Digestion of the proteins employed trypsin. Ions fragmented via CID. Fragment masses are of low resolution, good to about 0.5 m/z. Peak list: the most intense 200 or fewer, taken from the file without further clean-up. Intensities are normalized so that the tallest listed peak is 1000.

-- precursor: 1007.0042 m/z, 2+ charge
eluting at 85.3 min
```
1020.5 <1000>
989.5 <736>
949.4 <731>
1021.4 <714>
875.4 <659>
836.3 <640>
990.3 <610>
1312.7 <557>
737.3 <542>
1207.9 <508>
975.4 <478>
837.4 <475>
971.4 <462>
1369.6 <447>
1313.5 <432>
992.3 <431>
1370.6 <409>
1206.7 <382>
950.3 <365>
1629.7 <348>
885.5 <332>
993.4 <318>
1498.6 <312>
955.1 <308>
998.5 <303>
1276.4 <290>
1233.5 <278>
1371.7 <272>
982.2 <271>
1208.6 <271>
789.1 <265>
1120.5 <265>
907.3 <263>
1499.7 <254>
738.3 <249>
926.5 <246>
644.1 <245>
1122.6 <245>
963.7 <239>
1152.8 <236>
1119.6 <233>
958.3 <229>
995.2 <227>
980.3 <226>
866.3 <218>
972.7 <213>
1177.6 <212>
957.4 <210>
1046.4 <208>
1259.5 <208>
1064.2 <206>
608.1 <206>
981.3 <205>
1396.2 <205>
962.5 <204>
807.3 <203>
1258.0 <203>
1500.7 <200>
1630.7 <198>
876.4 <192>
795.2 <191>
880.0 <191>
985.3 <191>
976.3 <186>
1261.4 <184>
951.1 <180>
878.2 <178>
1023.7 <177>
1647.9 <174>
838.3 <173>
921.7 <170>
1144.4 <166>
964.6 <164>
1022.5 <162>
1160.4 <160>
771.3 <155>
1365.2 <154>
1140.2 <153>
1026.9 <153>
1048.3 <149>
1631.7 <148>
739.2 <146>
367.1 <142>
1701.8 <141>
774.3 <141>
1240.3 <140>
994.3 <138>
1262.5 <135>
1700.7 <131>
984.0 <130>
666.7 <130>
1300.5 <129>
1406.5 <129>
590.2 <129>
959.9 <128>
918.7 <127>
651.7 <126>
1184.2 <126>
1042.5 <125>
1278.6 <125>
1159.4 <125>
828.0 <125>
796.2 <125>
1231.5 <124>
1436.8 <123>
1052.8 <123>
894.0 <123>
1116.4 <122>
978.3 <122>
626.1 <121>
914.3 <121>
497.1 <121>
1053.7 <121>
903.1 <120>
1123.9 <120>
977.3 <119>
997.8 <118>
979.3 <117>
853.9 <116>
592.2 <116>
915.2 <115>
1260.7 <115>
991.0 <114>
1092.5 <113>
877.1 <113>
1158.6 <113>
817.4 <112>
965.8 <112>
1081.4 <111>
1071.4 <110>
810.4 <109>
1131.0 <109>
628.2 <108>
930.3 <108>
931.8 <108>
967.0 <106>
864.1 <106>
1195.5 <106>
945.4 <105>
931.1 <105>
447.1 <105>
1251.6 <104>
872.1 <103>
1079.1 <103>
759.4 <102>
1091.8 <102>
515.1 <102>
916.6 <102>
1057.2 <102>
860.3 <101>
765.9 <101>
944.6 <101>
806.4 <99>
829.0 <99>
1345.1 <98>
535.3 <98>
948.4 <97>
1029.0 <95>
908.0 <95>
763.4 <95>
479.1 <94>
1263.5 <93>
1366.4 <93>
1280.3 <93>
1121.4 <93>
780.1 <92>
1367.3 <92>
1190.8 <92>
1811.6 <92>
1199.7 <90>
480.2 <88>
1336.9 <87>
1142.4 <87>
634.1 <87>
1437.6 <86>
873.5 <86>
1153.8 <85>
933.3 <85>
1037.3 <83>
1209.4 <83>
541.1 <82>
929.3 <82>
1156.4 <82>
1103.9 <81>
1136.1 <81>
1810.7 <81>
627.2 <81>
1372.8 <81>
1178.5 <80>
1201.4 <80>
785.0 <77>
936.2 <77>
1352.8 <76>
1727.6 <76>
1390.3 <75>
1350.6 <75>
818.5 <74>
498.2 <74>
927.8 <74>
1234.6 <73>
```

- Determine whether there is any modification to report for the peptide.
  Modifications to report: none.

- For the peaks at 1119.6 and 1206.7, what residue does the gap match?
  The two peaks differ by 87.1; this matches serine (S), residue mass 87.0.

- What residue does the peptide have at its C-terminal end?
  K (lysine).

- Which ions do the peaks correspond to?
  y3+ 367.1, y4+ 480.2, y6+ 737.3, y7+ 836.3, y8+ 949.4, y9+ 1020.5, y10+ 1119.6, y11+ 1206.7, y12+ 1369.6, y13+ 1498.6, y14+ 1629.7, y15+ 1700.7, b6+ 515.1, b7+ 644.1, b8+ 807.3, b12+ 1177.6, b13+ 1276.4, y5-H2O+ 590.2, b6-H2O+ 497.1, b11-H2O+ 1046.4, b12-H2O+ 1159.4, y6+ 13C 738.3, y8+ 13C 950.3, y9+ 13C 1021.4, b12+ 13C 1178.5, y12+ 13C 1370.6, y13+ 13C 1499.7, y14+ 13C 1630.7, y15+ 13C 1701.8

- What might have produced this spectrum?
  GPGTAMEYSVALVEQLYGK
How sure: 0.99

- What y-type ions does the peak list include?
  y3, y4, y6, y7, y8, y9, y10, y11, y12, y13, y14 and y15.

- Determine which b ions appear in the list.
  b6, b7, b8, b12 and b13.

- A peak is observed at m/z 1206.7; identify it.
  m/z 1206.7 corresponds to y11+, i.e. the last 11 residues (SVALVEQLYGK), charge 1+.

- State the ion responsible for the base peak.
  m/z 1020.5 = y9+; the last 9 residues (ALVEQLYGK), charge 1+.